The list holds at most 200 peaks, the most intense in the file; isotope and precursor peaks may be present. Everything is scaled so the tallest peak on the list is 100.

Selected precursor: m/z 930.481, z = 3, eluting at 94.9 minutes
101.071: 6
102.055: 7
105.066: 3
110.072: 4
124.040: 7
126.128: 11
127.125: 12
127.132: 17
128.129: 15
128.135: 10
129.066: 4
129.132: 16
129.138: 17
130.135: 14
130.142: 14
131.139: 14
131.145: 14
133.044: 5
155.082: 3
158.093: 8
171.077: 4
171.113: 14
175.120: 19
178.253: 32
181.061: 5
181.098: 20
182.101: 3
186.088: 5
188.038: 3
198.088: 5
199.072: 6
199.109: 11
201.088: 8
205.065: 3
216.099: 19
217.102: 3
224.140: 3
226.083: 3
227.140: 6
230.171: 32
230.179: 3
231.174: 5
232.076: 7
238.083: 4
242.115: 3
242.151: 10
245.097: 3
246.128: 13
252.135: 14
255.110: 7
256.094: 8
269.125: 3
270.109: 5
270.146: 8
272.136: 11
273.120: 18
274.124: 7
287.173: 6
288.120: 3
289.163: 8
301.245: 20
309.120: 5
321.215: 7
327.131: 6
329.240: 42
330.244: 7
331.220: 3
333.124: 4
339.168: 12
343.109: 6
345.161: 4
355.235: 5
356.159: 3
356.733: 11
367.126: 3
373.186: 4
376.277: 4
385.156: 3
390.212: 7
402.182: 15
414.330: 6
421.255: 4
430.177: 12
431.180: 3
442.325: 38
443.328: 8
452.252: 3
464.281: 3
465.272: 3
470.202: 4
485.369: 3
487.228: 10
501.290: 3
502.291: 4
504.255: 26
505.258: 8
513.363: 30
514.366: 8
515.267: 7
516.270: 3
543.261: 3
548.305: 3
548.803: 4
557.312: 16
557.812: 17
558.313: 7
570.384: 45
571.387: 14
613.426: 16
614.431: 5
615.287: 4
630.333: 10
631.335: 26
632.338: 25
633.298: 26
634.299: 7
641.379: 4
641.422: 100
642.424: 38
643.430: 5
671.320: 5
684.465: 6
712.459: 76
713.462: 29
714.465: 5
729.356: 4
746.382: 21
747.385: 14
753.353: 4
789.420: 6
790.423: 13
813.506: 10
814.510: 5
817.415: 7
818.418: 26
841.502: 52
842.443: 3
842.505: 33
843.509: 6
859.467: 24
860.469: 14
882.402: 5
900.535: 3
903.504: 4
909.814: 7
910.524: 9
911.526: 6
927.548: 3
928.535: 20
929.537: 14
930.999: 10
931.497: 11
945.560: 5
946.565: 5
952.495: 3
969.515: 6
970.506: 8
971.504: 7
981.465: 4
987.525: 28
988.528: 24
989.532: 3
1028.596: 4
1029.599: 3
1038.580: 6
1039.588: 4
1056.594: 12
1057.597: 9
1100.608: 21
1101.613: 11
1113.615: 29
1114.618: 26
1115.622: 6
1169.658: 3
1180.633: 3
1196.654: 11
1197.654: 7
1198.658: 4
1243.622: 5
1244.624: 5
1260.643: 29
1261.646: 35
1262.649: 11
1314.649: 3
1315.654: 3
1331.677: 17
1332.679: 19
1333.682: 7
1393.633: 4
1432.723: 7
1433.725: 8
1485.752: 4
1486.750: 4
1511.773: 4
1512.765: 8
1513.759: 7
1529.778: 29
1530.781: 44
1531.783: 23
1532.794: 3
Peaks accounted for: 175.120 y1 +R, 289.163 y2 +N, 390.212 y3 +T, 504.255 y4 +N, 633.298 y5 +E, 746.382 y6 +L, 859.467 y7 +L, 987.525 y8 +Q, 1100.608 y9 +I, 1331.677 y11 +AC(+57.02), 1432.723 y12 +T, 329.240 b1 +(+229.16)-V, 442.325 b2 +I, 513.363 b3 +A, 570.384 b4 +G, 641.422 b5 +A, 712.459 b6 +A, 841.502 b7 +E, 928.535 b8 +S, 1056.594 b9 +Q, 1113.615 b10 +G, 1260.643 b11 +M(+15.99), 1529.778 b14 +PTA, 158.093 y1-NH3, 272.136 y2-NH3, 373.186 y3-NH3, 487.228 y4-NH3, 615.287 y5-H2O, 729.356 y6-NH3, 842.443 y7-NH3, 969.515 y8-H2O, 970.506 y8-NH3, 1314.649 y11-NH3, 910.524 b8-H2O, 1038.580 b9-H2O, 1196.654 b11-CH4SO, 1243.622 b11-NH3, 1511.773 b14-H2O, 1512.765 b14-NH3, 301.245 a1, 414.330 a2, 485.369 a3, 613.426 a5, 684.465 a6, 813.506 a7, 900.535 a8, 1028.596 a9, 129.066 internal AG, 171.113 internal PT-CO, 181.098 internal PT-H2O, 186.088 internal QG, 198.088 internal SQ-H2O, 199.109 internal PT, 201.088 internal AE, 205.065 internal GM(+15.99), 216.099 internal SQ, 217.102 internal M(+15.99)P-CO, 232.076 internal AC(+57.02), 242.151 internal IQ, 245.097 internal M(+15.99)P, 246.128 internal C(+57.02)I-CO, 252.135 internal PTA-H2O, 255.110 internal SQG-H2O, 270.109 internal AES-H2O, 270.146 internal PTA, 273.120 internal SQG, 274.124 internal C(+57.02)I, 288.120 internal AES, 333.124 internal QGM(+15.99), 345.161 internal AC(+57.02)I, 355.235 internal IQL, 402.182 internal C(+57.02)IQ, 430.177 internal QGM(+15.99)P, 515.267 internal C(+57.02)IQL, 543.261 internal PTAC(+57.02)I, 671.320 internal PTAC(+57.02)IQ, 101.071 imm Q, 102.055 imm E, 133.044 imm C(cam), 230.171 whole tag, 126.128 tag reporter, 127.125 tag reporter, 127.132 tag reporter, 128.129 tag reporter, 128.135 tag reporter, 129.132 tag reporter, 129.138 tag reporter, 130.135 tag reporter, 130.142 tag reporter, 131.139 tag reporter, 131.145 tag reporter, 182.101 internal PT-H2O 13C, 231.174 whole tag 13C, 330.244 b1 13C, 431.180 internal QGM(+15.99)P 13C, 443.328 b2 13C, 505.258 y4 13C, 514.366 b3 13C, 516.270 internal C(+57.02)IQL 13C, 571.387 b4 13C, 614.431 a5 13C, 634.299 y5 13C, 642.424 b5 13C, 643.430 b5 13C2, 713.462 b6 13C, 714.465 b6 13C2, 747.385 y6 13C, 814.510 a7 13C, 842.505 b7 13C, 843.509 b7 13C2, 860.469 y7 13C, 911.526 b8-H2O 13C, 929.537 b8 13C, 971.504 y8-NH3 13C, 988.528 y8 13C, 989.532 y8 13C2, 1029.599 a9 13C, 1039.588 b9-H2O 13C, 1057.597 b9 13C, 1101.613 y9 13C, 1114.618 b10 13C, 1115.622 b10 13C2, 1197.654 b11-CH4SO 13C, 1198.658 b11-CH4SO 13C2, 1244.624 b11-NH3 13C, 1261.646 b11 13C, 1262.649 b11 13C2, 1315.654 y11-NH3 13C, 1332.679 y11 13C, 1333.682 y11 13C2, 1433.725 y12 13C, 1513.759 b14-NH3 13C, 1530.781 b14 13C, 1531.783 b14 13C2, 1532.794 b14 13C3
Leading candidate: (+229.16)-VIAGAAESQGM(+15.99)PTAC(+57.02)IQLLENTNR (0.99)
Modified residues: a TMT 6/10/11-plex tag on the N-terminus, oxidation on M11 and carbamidomethylation on C15; Theoretical neutral mass: 2788.4051 Da; Explained intensity: 81%; Protein's organism: Desulfitobacterium hafniense; Neutral mass: 2788.421 Da; Residues whose order the peaks leave open: none

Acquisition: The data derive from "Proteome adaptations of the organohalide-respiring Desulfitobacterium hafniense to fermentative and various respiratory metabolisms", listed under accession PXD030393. Sampled organism(s): Desulfitobacterium hafniense DCB-2. Digest: trypsin. Instrument used: Orbitrap Fusion Lumos. Fragmentation used: HCD.